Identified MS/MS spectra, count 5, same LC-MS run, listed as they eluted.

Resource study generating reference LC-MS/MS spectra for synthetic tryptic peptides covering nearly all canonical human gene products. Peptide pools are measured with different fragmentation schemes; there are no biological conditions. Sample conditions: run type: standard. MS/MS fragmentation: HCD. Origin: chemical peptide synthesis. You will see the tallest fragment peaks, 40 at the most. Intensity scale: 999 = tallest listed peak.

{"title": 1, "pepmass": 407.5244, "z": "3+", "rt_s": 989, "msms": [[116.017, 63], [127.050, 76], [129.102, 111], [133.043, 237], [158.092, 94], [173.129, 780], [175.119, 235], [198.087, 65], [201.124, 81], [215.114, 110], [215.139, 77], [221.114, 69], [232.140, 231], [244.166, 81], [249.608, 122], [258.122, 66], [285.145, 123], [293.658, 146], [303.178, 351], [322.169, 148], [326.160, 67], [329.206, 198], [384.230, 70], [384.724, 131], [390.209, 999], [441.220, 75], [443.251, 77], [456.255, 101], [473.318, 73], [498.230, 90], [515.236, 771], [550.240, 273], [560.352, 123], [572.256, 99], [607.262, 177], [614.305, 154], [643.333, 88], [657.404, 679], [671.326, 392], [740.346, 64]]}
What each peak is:
m/z 133.043: Imm-C(cam)
m/z 158.092: y1-NH3
m/z 175.119: y1
m/z 215.114: y2-NH3
m/z 232.140: y2
m/z 249.608: b4-NH3(2+)
m/z 258.122: b4(2+)
m/z 303.178: y3
m/z 326.160: b2-NH3
m/z 390.209: y4
m/z 515.236: b4
m/z 550.240: y5
m/z 607.262: y6
m/z 614.305: b5
m/z 643.333: a6
m/z 671.326: b6
Top candidate: WRGDVGC[Carbamidomethyl]SAGR (99%)
Cleavages seen: 7 of 10

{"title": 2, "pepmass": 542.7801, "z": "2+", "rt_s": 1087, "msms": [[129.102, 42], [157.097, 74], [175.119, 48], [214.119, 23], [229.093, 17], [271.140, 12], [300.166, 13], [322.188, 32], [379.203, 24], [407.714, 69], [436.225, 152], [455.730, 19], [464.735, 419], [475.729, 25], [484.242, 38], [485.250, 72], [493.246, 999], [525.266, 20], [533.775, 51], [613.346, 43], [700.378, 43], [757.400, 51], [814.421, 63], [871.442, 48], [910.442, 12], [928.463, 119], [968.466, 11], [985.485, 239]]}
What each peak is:
m/z 129.102: a2
m/z 157.097: b2
m/z 175.119: y1
m/z 214.119: b3
m/z 229.093: internal GGGG
m/z 271.140: b4
m/z 322.188: y2
m/z 379.203: y6(2+)
m/z 407.714: y7(2+)
m/z 436.225: y8(2+)
m/z 464.735: y9(2+)
m/z 484.242: y10-H2O(2+)
m/z 485.250: y3
m/z 493.246: y10(2+)
m/z 533.775: parent-H2O(2+)
m/z 613.346: y4
m/z 700.378: y5
m/z 757.400: y6
m/z 814.421: y7
m/z 871.442: y8
m/z 910.442: b10
m/z 928.463: y9
m/z 968.466: y10-NH3
m/z 985.485: y10
Top candidate: VGGGGGSKYFR (99%)
Cleavages seen: 10 of 10

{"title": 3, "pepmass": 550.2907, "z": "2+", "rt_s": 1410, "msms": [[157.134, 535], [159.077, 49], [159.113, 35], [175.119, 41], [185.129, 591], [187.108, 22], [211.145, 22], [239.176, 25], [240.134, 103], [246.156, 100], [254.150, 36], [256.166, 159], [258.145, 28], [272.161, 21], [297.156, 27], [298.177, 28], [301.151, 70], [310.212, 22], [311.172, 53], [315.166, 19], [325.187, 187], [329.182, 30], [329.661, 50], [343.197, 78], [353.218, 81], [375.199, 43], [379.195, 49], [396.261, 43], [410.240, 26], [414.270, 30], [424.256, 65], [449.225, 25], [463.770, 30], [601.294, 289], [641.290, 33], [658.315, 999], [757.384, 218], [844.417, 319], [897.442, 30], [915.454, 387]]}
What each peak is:
m/z 157.134: a2
m/z 159.077: internal AS
m/z 159.113: internal SV-CO
m/z 175.119: y1
m/z 185.129: b2
m/z 187.108: internal SV
m/z 240.134: internal ASV-H2O
m/z 246.156: y2
m/z 254.150: internal VGP
m/z 256.166: b3
m/z 258.145: internal ASV
m/z 272.161: internal LAS
m/z 301.151: y5(2+)
m/z 315.166: internal ASVG
m/z 325.187: b4-H2O
m/z 329.661: y6(2+)
m/z 343.197: b4
m/z 375.199: y3
m/z 379.195: y7(2+)
m/z 424.256: b5-H2O
m/z 449.225: y9-H2O(2+)
m/z 601.294: y5
m/z 641.290: y6-NH3
m/z 658.315: y6
m/z 757.384: y7
m/z 844.417: y8
m/z 897.442: y9-H2O
m/z 915.454: y9
Top candidate: ALASVGPEEAR (99%)
Cleavages seen: 8 of 10

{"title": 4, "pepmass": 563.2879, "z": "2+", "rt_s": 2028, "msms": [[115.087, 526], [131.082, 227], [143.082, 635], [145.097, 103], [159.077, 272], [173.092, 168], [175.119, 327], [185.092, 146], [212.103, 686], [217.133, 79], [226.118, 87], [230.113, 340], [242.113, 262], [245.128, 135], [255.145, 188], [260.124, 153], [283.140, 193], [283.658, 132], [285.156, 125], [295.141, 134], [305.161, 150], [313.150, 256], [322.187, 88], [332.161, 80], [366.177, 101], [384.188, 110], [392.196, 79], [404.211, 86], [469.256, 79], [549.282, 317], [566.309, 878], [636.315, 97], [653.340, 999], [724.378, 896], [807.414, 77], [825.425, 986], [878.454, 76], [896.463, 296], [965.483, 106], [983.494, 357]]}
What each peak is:
m/z 115.087: a2
m/z 131.082: internal AS-CO
m/z 143.082: b2
m/z 145.097: internal AT-CO
m/z 159.077: internal AS
m/z 173.092: internal AT
m/z 175.119: y1
m/z 185.092: internal SP
m/z 212.103: b3-H2O
m/z 217.133: internal PF-CO
m/z 230.113: b3
m/z 242.113: internal SAT-H2O
m/z 245.128: internal PF
m/z 260.124: internal SAT
m/z 283.140: b4-H2O
m/z 305.161: y2-NH3
m/z 322.187: y2
m/z 332.161: internal SPF
m/z 384.188: b5-H2O
m/z 392.196: internal PFF
m/z 404.211: y7-H2O(2+)
m/z 469.256: y3
m/z 549.282: y4-NH3
m/z 566.309: y4
m/z 636.315: y5-NH3
m/z 653.340: y5
m/z 724.378: y6
m/z 807.414: y7-H2O
m/z 825.425: y7
m/z 878.454: y8-H2O
m/z 896.463: y8
m/z 965.483: y9-H2O
m/z 983.494: y9
Top candidate: AASATASPFFR (99%)
Cleavages seen: 9 of 10

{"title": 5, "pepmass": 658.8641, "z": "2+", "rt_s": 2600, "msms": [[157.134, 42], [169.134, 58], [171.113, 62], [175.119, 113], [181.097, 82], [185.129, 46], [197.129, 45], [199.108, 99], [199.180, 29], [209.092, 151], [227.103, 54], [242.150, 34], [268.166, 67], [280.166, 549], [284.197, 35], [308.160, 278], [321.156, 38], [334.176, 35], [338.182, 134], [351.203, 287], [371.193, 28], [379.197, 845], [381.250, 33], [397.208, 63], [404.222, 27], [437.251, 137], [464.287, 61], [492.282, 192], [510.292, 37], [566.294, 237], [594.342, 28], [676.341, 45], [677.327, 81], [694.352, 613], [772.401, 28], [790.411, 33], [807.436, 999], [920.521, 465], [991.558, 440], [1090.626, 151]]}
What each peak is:
m/z 157.134: internal AL-CO
m/z 169.134: internal PV-CO
m/z 171.113: internal VA
m/z 175.119: y1
m/z 185.129: internal AL
m/z 197.129: internal PV
m/z 199.108: a2
m/z 209.092: b2-H2O
m/z 227.103: b2
m/z 242.150: internal LQ
m/z 268.166: internal PVA
m/z 284.197: internal VAL
m/z 308.160: b3-H2O
m/z 321.156: y2-NH3
m/z 338.182: y2
m/z 371.193: internal LQE
m/z 379.197: b4-H2O
m/z 381.250: internal PVAL
m/z 397.208: b4
m/z 404.222: y6(2+)
m/z 437.251: y3
m/z 492.282: b5-H2O
m/z 510.292: b5
m/z 566.294: y4
m/z 594.342: y10(2+)
m/z 676.341: y5-H2O
m/z 677.327: y5-NH3
m/z 694.352: y5
m/z 790.411: y6-NH3
m/z 807.436: y6
m/z 920.521: y7
m/z 991.558: y8
m/z 1090.626: y9
Top candidate: EPVALLQEVYR (99%)
Cleavages seen: 10 of 10